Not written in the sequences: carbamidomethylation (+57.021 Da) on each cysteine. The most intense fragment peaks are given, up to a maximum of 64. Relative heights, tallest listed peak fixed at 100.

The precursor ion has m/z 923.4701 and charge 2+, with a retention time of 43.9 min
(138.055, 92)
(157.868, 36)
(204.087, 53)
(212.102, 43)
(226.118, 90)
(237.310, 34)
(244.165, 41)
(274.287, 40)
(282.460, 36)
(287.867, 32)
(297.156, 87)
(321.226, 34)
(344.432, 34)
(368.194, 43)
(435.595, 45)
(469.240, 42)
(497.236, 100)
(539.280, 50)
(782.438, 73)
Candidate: APQAEAPQAEAPQIEAPK
Certainty: probable
Could also be: none close
Chemical formula: C80H128N22O28 | Precursor error: -0.6 ppm | Backbone bonds with an ion: 5 of 17 | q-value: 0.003 | Residues whose order the peaks leave open: A1-Q3, A6-A11, P12-A16, P17-K18
Fragment ions:
m/z 244.165: y2
m/z 297.156: b3
m/z 368.194: b4
m/z 469.240: a5
m/z 497.236: b5
m/z 539.280: PQIEA internal
m/z 782.438: y7

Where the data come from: The sample under study is from Aspergillus fumigatus CEA10. Conditions of this sample: strain: CEA10; extract: SDS buffer extract. The protease here was trypsin. Which instrument? Q Exactive HF.